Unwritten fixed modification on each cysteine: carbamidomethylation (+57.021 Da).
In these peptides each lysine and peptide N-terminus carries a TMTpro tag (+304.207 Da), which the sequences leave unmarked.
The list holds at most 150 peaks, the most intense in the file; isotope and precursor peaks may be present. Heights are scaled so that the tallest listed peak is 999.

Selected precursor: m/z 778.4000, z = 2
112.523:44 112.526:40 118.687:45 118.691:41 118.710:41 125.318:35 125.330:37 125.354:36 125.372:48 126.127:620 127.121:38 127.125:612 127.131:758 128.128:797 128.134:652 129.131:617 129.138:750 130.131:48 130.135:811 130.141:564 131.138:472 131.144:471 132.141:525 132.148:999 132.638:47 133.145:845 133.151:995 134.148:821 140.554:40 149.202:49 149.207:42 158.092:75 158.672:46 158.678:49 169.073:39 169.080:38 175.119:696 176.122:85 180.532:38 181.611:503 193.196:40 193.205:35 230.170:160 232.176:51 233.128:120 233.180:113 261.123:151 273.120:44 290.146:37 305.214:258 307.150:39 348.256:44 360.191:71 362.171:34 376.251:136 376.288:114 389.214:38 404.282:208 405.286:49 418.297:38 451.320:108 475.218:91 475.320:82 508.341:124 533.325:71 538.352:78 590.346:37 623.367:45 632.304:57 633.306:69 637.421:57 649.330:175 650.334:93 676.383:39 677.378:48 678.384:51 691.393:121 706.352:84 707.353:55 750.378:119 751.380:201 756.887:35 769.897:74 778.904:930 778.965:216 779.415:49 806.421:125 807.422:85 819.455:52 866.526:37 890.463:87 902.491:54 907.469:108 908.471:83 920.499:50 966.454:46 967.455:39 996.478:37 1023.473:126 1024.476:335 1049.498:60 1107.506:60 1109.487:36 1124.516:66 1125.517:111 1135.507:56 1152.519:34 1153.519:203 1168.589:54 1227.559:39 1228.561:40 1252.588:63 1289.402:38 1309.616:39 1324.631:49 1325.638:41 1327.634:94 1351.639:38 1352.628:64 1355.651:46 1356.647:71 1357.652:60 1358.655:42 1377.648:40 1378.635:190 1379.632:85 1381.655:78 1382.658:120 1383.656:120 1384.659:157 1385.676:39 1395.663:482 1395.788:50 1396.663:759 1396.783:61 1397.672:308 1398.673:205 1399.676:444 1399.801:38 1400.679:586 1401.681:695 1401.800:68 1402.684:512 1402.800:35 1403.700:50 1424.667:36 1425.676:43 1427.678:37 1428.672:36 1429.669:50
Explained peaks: 175.12 [y1]; 290.15 [y2]; 389.21 [y3]; 649.33 [y5]; 750.38 [y6]; 966.45 [y8]; 1023.47 [y9]; 1152.52 [y10]; 404.28 [b1]; 533.33 [b2]; 590.35 [b3]; 677.38 [b4]; 806.42 [b5]; 907.47 [b6]; 158.09 [y1-17]; 273.12 [y2-17]; 632.30 [y5-17]; 475.22 [y8-17(2+)]; 376.29 [a1]; 360.19 [internal PYV]; 362.17 [internal TPY]; 305.21 [tag ion]; 126.13 [reporter]; 127.12 [reporter]; 127.13 [reporter]; 127.13 [reporter]; 128.13 [reporter]; 128.13 [reporter]; 129.13 [reporter]; 129.14 [reporter]; 130.13 [reporter]; 130.14 [reporter]; 130.14 [reporter]; 131.14 [reporter]; 131.14 [reporter]; 132.14 [reporter]; 132.15 [reporter]; 133.15 [reporter]; 133.15 [reporter]; 134.15 [reporter]; 176.12 [y1 M+1]; 405.29 [b1 M+1]; 650.33 [y5 M+1]; 807.42 [b5 M+1]; 908.47 [b6 M+1]; 967.46 [y8 M+1]
Candidate: VEGSETPYVDR (confident)
Modified residues: only the fixed ones; Explained intensity: 55%; Bonds covered: 9 of 10; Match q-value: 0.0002; Species: Homo sapiens; Residues whose order the peaks leave open: P7-Y8

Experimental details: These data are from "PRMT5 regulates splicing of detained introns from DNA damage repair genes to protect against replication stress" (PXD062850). In terms of species, the sample is from Homo sapiens. Sample conditions: material: Merkel cell carcinoma cells. The digest was prepared with trypsin. Fragmentation by HCD; spectra measured on Orbitrap Eclipse.